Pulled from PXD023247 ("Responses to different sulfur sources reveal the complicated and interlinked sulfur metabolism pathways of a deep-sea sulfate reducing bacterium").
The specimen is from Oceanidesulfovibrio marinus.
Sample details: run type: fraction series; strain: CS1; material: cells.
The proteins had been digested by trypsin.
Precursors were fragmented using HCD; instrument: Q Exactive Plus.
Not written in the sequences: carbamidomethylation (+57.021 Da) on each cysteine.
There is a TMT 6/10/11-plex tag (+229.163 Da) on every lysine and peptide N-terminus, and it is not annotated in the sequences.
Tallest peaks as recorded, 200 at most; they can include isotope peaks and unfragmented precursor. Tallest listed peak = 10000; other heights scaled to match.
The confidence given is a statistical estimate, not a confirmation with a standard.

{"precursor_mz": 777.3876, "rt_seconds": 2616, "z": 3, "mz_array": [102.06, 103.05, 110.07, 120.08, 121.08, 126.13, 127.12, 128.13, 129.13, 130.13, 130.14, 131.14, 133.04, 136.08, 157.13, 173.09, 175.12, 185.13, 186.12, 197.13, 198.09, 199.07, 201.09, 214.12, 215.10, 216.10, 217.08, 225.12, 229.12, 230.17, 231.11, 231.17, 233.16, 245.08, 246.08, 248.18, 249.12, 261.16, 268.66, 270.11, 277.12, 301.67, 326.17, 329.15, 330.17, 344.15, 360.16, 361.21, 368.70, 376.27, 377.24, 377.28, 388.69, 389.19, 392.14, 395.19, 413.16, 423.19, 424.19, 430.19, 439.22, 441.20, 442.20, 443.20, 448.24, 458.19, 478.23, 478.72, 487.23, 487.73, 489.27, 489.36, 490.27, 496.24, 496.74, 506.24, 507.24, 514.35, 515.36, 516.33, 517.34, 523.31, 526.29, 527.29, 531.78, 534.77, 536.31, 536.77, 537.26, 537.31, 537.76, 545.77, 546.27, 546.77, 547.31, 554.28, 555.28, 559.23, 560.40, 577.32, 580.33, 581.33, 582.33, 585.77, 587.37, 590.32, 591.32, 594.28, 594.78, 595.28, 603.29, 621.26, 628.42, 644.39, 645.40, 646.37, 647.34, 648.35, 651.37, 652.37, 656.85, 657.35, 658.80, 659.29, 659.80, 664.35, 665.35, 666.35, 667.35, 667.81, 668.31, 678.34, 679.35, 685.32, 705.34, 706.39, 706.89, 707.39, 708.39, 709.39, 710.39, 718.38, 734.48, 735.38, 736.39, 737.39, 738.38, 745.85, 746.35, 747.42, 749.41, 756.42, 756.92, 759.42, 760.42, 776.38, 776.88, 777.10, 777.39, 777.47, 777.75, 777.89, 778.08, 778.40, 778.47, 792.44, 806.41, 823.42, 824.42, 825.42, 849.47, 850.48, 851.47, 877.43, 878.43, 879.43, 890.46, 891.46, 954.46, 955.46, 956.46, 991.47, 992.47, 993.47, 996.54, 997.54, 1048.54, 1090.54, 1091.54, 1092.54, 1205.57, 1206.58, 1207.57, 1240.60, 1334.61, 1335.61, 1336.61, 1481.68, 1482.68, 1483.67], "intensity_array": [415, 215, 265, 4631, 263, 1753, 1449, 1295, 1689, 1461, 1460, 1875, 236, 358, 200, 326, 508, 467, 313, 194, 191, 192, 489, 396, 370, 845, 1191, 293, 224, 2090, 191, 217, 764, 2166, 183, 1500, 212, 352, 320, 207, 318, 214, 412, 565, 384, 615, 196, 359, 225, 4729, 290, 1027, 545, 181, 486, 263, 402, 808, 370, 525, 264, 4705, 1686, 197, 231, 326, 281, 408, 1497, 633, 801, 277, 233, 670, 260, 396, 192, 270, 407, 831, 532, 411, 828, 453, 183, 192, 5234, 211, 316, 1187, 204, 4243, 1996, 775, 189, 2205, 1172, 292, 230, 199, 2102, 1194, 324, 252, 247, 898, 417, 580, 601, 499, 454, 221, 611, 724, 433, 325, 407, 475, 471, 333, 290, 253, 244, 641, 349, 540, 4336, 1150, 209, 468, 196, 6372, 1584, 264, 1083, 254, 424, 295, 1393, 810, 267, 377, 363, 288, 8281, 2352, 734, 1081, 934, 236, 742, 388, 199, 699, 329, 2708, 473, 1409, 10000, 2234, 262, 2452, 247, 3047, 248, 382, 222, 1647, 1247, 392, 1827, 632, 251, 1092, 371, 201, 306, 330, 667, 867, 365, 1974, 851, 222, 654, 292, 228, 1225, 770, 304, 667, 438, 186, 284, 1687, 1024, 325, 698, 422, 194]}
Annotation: 736.39 y4, 536.31 y2, 376.27 y1, 120.08 F immonium, 665.35 y3, 737.39 y4+i, 245.08 internal-DE, 230.17 tag ion, 991.47 b7, 131.14 tag reporter, 849.47 y5, 126.13 tag reporter, 129.13 tag reporter, 1334.61 b10, 130.13 tag reporter, 130.14 tag reporter, 127.12 tag reporter, 128.13 tag reporter, 1090.54 b8, 217.08 internal-TN[Deamidated], 537.31 y2+i, 666.35 y3+i, 877.43 b6, 705.34 b4, 377.28 y1+i, 1335.61 b10+i, 590.32 b3, 992.47 b7+i, 216.10 internal-TN, 489.27 b2, 1091.54 b8+i, 233.16 internal-FI-28, 738.38 y4+2i, 1481.68 b11, 1205.57 b9, 996.54 y6, 850.48 y5+i, 344.15 internal-VDE, 329.15 internal-NVD, 201.09 internal-AE, 392.14 internal-DEF, 185.13 internal-IA, 1206.58 b9+i, 1482.68 b11+i, 591.32 b3+i, 102.06 E immonium, 647.34 y3-18, 214.12 internal-NV, 718.38 y4-18, 878.43 b6+i, 215.10 internal-VD, 361.21 b1, 261.16 internal-FI, 173.09 internal-AT, 458.19 internal-NVDE, 1336.61 b10+2i, 268.66 y2(2+), 277.12 internal-EF, 186.12 internal-NV-28, 1092.54 b8+2i, 997.54 y6+i, 1240.60 y8, 121.08 F immonium+i, 133.04 C(cam) immonium, 490.27 b2+i, 368.70 y4(2+), 993.47 b7+2i, 231.17 tag ion+i, 249.12 internal-EF-28, 667.35 y3+2i, 879.43 b6+2i, 157.13 internal-IA-28, 1483.67 b11+2i, 199.07 internal-TN[Deamidated]-18, 198.09 internal-TN-18, 1207.57 b9+2i, 246.08 internal-DE+i
Rank 1: MQTN[Deamidated]ATNVDEFIAECK, 0.99
Monoisotopic mass: 2329.1336 Da
Error: +3.2 ppm
Matched intensity: 46%
Bond coverage: 14 of 15
Observed mass: 2329.141 Da
Residues the ladder does not order: A5-T6